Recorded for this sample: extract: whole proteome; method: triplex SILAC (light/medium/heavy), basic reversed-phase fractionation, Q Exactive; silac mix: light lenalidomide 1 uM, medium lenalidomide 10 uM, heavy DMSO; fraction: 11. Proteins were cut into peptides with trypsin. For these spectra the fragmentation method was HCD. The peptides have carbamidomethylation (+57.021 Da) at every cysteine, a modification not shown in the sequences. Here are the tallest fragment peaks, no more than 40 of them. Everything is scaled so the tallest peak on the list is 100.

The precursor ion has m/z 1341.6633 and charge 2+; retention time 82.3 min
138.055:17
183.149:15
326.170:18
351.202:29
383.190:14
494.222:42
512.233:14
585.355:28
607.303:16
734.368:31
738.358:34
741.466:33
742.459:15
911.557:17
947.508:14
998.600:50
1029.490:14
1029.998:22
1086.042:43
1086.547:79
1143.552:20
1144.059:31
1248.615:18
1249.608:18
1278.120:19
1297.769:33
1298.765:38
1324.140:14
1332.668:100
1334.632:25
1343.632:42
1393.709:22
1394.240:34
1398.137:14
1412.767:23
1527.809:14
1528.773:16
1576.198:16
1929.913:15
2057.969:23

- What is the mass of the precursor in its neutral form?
  Applying (m/z − 1.00728) × 2 yields 2681.312 Da.

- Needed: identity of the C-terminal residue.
  Lysine, K.

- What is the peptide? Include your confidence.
  EGPIDLGACNQDDWISAVRPVIEK [confident, 99%]

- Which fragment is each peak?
  parent-H2O²⁺ 1332.668, y19²⁺ iso1 1086.547, y9 998.600, y19²⁺ 1086.042, b5-H2O 494.222, y11 iso1 1298.765, y6 741.466, y11 1297.769, y20²⁺ iso1 1144.059, y5 585.355, y18 2057.969, y12 1412.767, y18²⁺ iso1 1029.998, y20²⁺ 1143.552, y22²⁺ 1248.615, int PID 326.170, y8 911.557, b6-H2O 607.303, y16 1929.913, y13 1527.809, y18²⁺ 1029.490, int GPID 383.190, b5 512.233

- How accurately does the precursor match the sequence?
  Using the theoretical m/z of 1341.6632, one obtains an error of 0.0 ppm.